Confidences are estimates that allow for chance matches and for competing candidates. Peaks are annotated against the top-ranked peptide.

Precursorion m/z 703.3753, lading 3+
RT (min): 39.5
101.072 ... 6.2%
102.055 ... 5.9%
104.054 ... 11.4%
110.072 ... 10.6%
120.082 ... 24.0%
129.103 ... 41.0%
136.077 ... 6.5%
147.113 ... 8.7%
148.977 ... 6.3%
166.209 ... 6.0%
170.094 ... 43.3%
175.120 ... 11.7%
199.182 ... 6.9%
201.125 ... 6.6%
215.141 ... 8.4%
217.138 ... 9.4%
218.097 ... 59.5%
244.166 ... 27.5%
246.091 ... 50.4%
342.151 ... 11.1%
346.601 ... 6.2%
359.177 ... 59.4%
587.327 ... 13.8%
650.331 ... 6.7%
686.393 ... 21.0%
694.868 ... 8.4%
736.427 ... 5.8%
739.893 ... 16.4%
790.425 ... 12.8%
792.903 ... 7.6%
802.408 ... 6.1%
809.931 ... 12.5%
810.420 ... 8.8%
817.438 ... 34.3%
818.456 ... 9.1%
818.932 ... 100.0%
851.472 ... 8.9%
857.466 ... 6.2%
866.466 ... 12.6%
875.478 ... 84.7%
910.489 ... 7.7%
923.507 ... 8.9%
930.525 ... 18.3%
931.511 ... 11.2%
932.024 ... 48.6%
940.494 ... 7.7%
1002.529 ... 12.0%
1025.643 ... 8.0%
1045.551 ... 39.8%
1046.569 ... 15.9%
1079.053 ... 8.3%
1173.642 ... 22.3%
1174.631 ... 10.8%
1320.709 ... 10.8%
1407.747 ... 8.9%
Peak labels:
mz,ion
175.120,y1
686.393,y6
817.438,y7
930.525,y8
1045.551,y9
1173.642,y10
587.327,y10++
1320.709,y11
1407.747,y12
739.893,y13++
790.425,y14++
818.932,y15++
875.478,y16++
932.024,y17++
246.091,b2
359.177,b3
809.931,y15-H2O++
810.420,y15-NH3++
866.466,y16-H2O++
923.507,y17-NH3++
342.151,b3-NH3
218.097,a2
101.072,imm Q
104.054,imm M
120.082,imm F
Peptide matches:
#1 NMLLGTASFKDIMQNGVIR [very high]
Modifications: none; Elemental formula: C91H154N26O27S2; Error: +5.8 ppm; Share of listed intensity explained: 68%; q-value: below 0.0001; Source protein: Uncharacterized protein (C3Y92_18305, A0A4P6HP80); Observed mass: 2107.104 Da; Residues whose order the peaks leave open: N1-M2, Q14-I18

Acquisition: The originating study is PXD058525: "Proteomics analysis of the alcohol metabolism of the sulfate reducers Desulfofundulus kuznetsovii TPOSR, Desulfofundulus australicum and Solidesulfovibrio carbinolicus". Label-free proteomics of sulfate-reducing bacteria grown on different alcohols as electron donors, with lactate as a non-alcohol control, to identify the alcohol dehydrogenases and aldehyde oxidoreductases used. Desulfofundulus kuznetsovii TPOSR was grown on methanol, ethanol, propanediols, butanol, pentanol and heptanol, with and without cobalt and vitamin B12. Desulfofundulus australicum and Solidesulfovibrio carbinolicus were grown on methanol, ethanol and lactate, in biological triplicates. Sample details: material: cells; genotype: wild type; treatment: electron donor: methanol; dose: 20 mM; medium: sulfate basal medium with cobalt and vitamin B12; time: mid-exponential phase. The proteins were cleaved with trypsin. Fragmentation by HCD; spectra measured on Orbitrap Exploris 480.